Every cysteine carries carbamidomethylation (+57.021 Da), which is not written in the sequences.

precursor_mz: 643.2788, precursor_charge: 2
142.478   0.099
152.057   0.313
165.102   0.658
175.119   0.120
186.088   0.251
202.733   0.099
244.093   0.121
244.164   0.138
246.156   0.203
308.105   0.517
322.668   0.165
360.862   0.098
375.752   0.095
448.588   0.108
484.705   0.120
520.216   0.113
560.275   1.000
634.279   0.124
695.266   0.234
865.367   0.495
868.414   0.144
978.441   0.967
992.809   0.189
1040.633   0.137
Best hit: FCLGLACCER
Probability: 90%
Modified residues: only the fixed ones
Precursor mass error: +1.3 ppm
Intensity explained: 38%
Cleavages seen: 4 of 9
Protein match: TPR_REGION domain-containing protein (CELE_D2005.4, Q93410)
Order not fixed by the main ion series: F1-C2, G4-L5, A6-E9
Assignments:
- 175.119: y1
- 695.266: y5
- 865.367: y7
- 978.441: y8
- 308.105: b2
- 634.279: precursor-H2O 2+

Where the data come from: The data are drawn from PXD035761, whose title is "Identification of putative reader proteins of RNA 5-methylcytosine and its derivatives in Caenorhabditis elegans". organism=Caenorhabditis elegans. Proteins were proteolysed with trypsin. What were the spectra measured on? Q Exactive. Note that fragments of known charge are reported as if singly charged.